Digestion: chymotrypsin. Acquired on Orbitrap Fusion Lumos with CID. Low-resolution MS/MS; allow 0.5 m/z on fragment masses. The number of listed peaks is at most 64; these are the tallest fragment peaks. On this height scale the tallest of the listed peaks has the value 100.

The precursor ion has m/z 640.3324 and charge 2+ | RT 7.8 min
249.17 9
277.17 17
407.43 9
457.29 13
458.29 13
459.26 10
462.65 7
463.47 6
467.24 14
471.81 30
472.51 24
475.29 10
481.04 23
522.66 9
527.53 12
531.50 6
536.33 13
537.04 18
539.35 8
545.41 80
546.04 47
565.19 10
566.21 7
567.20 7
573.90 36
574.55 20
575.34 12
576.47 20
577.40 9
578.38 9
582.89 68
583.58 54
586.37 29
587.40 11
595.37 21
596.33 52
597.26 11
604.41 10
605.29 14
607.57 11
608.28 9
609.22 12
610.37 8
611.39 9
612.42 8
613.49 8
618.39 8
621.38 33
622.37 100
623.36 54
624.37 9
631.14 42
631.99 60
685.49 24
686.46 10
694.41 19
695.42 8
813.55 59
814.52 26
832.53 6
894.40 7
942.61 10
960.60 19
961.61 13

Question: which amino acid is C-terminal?
Aspartate (D).

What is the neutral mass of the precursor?
Neutral mass = 2 × (m/z − 1.00728) = 1278.650 Da.

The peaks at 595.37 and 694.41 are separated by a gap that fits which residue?
With a residue mass of 99.07, valine (V) matches the gap of 99.04.

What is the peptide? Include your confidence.
KTRAEVKFEGD
Posterior probability: 0.99

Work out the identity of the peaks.
457.29 → b4
467.24 → y4
545.41 → b9^2
573.90 → b10^2
576.47 → y10^2
586.37 → b5
587.40 → b5 isotope
595.37 → y5
631.14 → prec-H2O^2
685.49 → b6
686.46 → b6 isotope
694.41 → y6
695.42 → y6 isotope
813.55 → b7
814.52 → b7 isotope
894.40 → y8
942.61 → b8-H2O
960.60 → b8
961.61 → b8 isotope

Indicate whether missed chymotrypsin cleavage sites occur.
1 missed, following F8.

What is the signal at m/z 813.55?
The peak at m/z 813.55 is assigned to b7, which represents the first 7 residues (KTRAEVK), charge 1+.